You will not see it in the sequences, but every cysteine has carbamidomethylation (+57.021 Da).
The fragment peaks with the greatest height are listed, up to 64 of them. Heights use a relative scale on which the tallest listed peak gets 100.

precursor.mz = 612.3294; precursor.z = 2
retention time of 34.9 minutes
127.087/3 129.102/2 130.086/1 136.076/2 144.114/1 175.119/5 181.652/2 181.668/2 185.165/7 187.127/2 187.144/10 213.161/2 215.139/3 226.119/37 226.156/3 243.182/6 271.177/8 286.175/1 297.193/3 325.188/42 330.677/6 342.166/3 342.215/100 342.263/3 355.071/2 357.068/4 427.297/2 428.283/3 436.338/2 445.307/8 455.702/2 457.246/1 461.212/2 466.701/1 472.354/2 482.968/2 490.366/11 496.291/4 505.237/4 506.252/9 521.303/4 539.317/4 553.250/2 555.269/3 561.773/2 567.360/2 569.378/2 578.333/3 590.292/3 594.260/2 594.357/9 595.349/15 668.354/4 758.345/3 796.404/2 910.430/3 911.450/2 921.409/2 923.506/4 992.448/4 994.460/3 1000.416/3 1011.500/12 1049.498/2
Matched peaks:
* 175.119 = y1
* 555.269 = y4
* 668.354 = y5
* 796.404 = y6
* 1011.500 = y8
* 506.252 = y8^2
* 213.161 = b2
* 994.460 = y8-NH3
* 185.165 = a2
Top hit: LVTNQLNHER (confidence 0.90)
PTMs: none | Formula: C51H86N18O17 | Calculated mass: 1222.6418 Da | Precursor error: +2.0 ppm | Bonds covered: 5 of 9 | From protein: Acyl-CoA dehydrogenase FadE26 (fadE26, I6YCA3) | Position in protein: 239-248 | Protein's organism: Mycobacterium tuberculosis

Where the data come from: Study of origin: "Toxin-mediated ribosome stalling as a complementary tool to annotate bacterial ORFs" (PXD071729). Taxon: Mycobacterium tuberculosis H37Rv. Protein cleavage by trypsin. Acquired on Orbitrap Eclipse.